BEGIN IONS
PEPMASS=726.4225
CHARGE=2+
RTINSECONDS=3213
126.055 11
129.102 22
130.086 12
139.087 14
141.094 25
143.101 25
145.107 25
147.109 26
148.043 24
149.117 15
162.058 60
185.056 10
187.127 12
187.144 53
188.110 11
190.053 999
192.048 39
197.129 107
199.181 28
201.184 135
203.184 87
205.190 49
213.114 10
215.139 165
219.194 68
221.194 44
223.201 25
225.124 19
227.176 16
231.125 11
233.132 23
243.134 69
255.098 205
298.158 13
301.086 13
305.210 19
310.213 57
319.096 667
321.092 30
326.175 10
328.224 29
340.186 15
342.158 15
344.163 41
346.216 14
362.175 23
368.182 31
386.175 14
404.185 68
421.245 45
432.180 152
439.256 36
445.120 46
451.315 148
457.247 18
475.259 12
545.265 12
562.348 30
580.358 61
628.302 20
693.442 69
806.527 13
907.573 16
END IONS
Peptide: (ac)-M(ox)ELITILEK(itraq8), almost certain
Formula: C58[13C]7H114N13[15N]O20S
Theoretical neutral mass: 1450.8260 Da
Precursor mass error: +3.1 ppm
Matched intensity: 75%
Bonds covered: 8 of 8
Precursor neutral mass: 1450.830 Da
Peak identities: 162.058 -> a1+, 187.144 -> IT-CO internal, 190.053 -> b1+, 197.129 -> IT-H2O internal, 199.181 -> LI-CO internal, 215.139 -> IT internal, 225.124 -> EL-H2O internal, 227.176 -> LI internal, 243.134 -> EL internal, 255.098 -> b2-CH4SO+, 301.086 -> b2-H2O+, 305.210 -> tag ion, 310.213 -> LIT-H2O internal, 319.096 -> b2+, 328.224 -> LIT internal, 368.182 -> b3-CH4SO+, 404.185 -> a3+, 432.180 -> b3+, 451.315 -> y1+, 545.265 -> b4+, 562.348 -> y2-H2O+, 580.358 -> y2+, 628.302 -> b5-H2O+, 693.442 -> y3+, 806.527 -> y4+, 907.573 -> y5+

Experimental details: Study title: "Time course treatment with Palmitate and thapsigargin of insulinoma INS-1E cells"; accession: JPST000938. In terms of species, the sample is from Rattus rattus. Conditions of this sample: material: INS-1E insulinoma cells; strain: INS-1E. The peptides result from digestion with trypsin. The instrument was LTQ Orbitrap Velos, and the fragmentation method was HCD.